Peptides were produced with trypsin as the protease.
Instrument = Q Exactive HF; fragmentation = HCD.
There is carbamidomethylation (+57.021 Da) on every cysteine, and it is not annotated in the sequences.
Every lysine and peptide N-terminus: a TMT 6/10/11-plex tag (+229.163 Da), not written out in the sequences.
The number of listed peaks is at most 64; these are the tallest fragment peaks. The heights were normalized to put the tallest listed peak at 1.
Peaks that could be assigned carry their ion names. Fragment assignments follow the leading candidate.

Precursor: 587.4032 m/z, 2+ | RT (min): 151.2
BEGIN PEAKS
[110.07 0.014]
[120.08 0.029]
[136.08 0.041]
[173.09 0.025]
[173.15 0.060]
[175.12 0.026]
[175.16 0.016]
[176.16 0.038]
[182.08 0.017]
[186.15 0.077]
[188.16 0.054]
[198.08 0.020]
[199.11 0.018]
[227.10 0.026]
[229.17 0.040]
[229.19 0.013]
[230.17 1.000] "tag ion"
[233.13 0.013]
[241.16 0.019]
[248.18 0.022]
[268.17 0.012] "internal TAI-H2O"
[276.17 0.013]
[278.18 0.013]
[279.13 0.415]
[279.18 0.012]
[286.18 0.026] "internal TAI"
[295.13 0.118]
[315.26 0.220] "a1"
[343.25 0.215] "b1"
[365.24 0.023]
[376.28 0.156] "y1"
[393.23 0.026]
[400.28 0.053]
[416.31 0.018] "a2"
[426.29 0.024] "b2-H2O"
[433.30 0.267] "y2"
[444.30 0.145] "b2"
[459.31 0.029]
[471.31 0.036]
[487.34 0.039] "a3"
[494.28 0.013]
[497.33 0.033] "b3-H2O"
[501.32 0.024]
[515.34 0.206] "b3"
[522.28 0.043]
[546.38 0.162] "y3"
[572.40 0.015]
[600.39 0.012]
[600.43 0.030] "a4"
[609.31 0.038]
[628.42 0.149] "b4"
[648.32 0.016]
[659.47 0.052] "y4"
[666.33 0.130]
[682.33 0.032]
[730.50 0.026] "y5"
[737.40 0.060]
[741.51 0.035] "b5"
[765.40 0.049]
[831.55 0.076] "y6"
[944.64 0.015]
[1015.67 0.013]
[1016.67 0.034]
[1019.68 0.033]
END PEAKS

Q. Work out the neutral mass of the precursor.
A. The calculation (m/z − 1.00728) × 2 returns 1172.792 Da.

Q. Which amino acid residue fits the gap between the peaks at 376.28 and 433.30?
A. The gap comes to 57.02. The residue that fits is glycine (G), residue mass 57.02.

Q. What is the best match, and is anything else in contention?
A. ITAIIGK - firm

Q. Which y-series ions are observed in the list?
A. y1, y2, y3, y4, y5 and y6.

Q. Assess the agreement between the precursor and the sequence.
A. theoretical_mz=587.4022; error=+1.7 ppm.

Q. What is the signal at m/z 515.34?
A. The signal at m/z 515.34 corresponds to b3, namely the first 3 residues (ITA), charge 1+.

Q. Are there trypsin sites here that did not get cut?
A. Count: 0.